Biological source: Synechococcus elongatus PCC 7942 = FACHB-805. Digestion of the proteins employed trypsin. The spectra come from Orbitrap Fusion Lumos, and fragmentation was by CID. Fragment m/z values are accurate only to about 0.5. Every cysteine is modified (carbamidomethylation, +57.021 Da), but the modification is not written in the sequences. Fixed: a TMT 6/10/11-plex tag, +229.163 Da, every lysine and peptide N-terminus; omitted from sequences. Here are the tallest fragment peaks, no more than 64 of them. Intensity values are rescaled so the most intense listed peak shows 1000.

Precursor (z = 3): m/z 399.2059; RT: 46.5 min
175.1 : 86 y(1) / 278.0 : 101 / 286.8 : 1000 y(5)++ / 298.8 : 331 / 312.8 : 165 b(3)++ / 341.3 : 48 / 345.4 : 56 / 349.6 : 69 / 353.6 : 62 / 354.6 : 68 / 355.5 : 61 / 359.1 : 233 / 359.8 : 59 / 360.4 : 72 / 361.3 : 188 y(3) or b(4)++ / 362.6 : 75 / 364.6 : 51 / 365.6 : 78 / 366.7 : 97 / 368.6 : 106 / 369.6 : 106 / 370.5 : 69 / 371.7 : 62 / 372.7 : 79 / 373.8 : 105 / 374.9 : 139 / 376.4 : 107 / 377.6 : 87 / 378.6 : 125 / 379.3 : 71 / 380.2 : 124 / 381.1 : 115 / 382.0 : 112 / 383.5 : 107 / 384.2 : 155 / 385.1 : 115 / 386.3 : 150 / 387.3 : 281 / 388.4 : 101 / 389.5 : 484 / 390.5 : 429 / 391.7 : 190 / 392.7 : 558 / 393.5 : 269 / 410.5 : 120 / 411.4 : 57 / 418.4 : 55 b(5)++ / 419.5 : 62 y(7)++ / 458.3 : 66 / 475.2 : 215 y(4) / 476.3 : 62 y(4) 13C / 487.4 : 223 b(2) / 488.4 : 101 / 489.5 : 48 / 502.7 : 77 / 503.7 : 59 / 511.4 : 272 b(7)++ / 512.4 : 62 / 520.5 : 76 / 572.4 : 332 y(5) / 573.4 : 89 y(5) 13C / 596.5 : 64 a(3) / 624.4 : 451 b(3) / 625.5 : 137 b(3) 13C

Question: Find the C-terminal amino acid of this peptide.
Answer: Arginine [R].

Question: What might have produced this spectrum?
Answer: EQHPNADR
Confidence: very high, 99%